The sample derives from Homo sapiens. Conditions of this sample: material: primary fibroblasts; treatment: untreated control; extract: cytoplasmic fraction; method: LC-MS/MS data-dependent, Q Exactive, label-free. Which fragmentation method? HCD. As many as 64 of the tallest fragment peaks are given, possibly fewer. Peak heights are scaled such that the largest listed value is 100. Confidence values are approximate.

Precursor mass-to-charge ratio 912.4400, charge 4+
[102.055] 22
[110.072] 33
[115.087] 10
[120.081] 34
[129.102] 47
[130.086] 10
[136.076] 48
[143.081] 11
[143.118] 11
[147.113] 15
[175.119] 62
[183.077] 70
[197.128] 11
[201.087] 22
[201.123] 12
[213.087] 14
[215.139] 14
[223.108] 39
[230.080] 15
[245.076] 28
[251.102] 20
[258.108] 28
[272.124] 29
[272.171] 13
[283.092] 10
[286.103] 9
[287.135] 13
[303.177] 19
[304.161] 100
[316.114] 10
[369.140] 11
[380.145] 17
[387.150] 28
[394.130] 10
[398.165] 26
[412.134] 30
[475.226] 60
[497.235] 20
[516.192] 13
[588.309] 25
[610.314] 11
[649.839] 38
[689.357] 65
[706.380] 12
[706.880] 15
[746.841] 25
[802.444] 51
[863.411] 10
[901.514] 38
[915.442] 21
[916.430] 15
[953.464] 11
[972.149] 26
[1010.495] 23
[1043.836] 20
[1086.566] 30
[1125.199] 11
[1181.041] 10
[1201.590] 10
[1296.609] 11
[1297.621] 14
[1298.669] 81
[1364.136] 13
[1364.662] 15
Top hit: DFEQEM[Oxidation]ATVASSSSLEKSYELPDGQVITIGNER
How sure: 90%
Mods: oxidation on M6
Chemical formula: C154H244N40O60S
Calculated monoisotopic mass: 3645.6992 Da
Error: +8.7 ppm
Cleavages seen: 9 of 32
Source protein: POTE ankyrin domain family member F (POTEF, A5A3E0)
Species: Homo sapiens
Neutral mass: 3645.731 Da
Explained peaks: Imm-E = 102.055, Imm-F = 120.081, Imm-Y = 136.076, y1 = 175.119, y2-NH3 = 287.135, y2 = 304.161, int EQE-H2O = 369.140, int SYE = 380.145, int EQE = 387.150, int PDGQ = 398.165, y4 = 475.226, int PDGQV = 497.235, y5 = 588.309, y12++ = 649.839, y6 = 689.357, y13++ = 706.380, y13++ 13C = 706.880, y7 = 802.444, y8 = 901.514, y12 = 1298.669